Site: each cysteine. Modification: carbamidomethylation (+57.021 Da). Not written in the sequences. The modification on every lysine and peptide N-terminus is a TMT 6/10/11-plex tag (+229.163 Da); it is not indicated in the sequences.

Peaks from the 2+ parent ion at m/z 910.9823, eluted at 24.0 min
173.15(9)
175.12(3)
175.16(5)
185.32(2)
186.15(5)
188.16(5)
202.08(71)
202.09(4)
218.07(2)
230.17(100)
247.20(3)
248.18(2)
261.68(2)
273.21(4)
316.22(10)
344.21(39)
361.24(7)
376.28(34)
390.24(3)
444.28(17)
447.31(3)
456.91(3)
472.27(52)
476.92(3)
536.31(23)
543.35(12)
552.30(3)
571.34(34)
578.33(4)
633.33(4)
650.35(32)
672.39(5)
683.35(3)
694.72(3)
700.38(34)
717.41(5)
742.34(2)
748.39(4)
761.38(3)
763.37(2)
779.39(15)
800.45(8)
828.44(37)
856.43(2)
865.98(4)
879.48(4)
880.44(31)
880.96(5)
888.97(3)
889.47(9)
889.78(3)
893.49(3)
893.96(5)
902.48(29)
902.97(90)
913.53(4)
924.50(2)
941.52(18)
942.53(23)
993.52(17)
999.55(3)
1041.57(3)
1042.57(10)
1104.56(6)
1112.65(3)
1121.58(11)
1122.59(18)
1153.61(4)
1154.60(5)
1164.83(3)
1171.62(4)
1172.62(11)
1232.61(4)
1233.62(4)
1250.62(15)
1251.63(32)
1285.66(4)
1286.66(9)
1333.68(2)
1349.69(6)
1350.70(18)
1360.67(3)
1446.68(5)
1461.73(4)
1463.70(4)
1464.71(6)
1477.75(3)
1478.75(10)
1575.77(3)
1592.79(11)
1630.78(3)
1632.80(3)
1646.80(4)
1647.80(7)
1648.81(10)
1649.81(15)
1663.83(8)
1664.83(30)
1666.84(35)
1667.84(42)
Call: NQVEQLTENCK
How sure: 99%
PTMs: only the fixed ones | Molecular formula: C70[13C]8H131N19[15N]2O26S | Precursor error: -0.2 ppm | Share of listed intensity explained: 51% | Cleavages seen: 10 of 10 | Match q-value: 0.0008
Peak annotations:
m/z 230.17: intact tag
m/z 316.22: a1+
m/z 344.21: b1+
m/z 376.28: y1+
m/z 444.28: a2+
m/z 472.27: b2+
m/z 536.31: y2+
m/z 543.35: a3+
m/z 571.34: b3+
m/z 633.33: y3-NH3+
m/z 650.35: y3+
m/z 672.39: a4+
m/z 683.35: b4-NH3+
m/z 700.38: b4+
m/z 761.38: y4-H2O+
m/z 779.39: y4+
m/z 800.45: a5+
m/z 828.44: b5+
m/z 880.44: y5+
m/z 902.48: prec-NH3++
m/z 913.53: a6+
m/z 924.50: b6-NH3+
m/z 941.52: b6+
m/z 993.52: y6+
m/z 1042.57: b7+
m/z 1104.56: y7-NH3+
m/z 1121.58: y7+
m/z 1153.61: b8-H2O+
m/z 1154.60: b8-NH3+
m/z 1171.62: b8+
m/z 1232.61: y8-H2O+
m/z 1233.62: y8-H2O+ isotope
m/z 1250.62: y8+
m/z 1285.66: b9+
m/z 1349.69: y9+
m/z 1477.75: y10+

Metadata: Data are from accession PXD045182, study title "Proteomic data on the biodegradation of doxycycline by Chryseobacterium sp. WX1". The sample was sourced from Chryseobacterium sp. P567. Conditions of this sample: strain: WX1; material: cells; time: 24 h; medium: doxycycline degradation medium. Enzymatic digestion was performed using trypsin. Measured on Orbitrap Exploris 480 (HCD).